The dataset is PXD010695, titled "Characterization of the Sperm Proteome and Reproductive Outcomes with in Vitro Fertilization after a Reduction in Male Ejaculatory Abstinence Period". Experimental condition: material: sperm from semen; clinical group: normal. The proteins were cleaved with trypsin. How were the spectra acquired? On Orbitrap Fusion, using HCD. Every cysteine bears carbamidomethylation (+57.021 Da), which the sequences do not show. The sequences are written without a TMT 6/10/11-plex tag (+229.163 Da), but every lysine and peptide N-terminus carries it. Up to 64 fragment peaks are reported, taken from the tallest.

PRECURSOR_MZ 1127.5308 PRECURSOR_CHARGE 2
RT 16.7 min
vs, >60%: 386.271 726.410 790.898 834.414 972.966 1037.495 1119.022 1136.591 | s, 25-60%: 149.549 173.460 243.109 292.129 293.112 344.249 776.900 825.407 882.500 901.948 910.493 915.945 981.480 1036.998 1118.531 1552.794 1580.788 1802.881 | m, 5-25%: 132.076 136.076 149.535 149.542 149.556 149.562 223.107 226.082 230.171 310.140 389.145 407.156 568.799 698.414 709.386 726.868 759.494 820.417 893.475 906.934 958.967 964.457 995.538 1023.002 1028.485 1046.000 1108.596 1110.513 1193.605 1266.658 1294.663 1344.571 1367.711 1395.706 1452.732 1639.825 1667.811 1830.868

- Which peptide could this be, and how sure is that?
  RPGGEPSPEGTTGQSYNQY, confident

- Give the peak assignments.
  136.076 (Y immonium), 230.171 (intact tag), 243.109 (int. NQ), 292.129 (y2-H2O), 293.112 (y2-NH3), 310.140 (y2), 386.271 (b1), 407.156 (y3-NH3), 568.799 (b9²⁺), 698.414 (a5), 709.386 (b5-NH3), 726.410 (b5), 726.868 (b13²⁺), 790.898 (b14²⁺), 825.407 (b15-H2O²⁺), 834.414 (b15²⁺), 882.500 (a7), 893.475 (b7-NH3), 906.934 (b16-H2O²⁺), 910.493 (b7), 915.945 (b16²⁺), 964.457 (b17-NH3²⁺), 972.966 (b17²⁺), 1028.485 (b18-NH3²⁺), 1036.998 (b18²⁺), 1037.495 (b18²⁺ 13C), 1108.596 (a9), 1118.531 (precursor-H2O²⁺), 1119.022 (precursor-NH3²⁺), 1136.591 (b9), 1193.605 (b10), 1266.658 (a11), 1294.663 (b11), 1344.571 (y12), 1367.711 (a12), 1395.706 (b12), 1452.732 (b13), 1552.794 (a14), 1580.788 (b14), 1639.825 (a15), 1667.811 (b15), 1802.881 (a16), 1830.868 (b16)

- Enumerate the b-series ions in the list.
  b1, b5, b7, b9, b10, b11, b12, b13, b14, b15, b16, b17 and b18.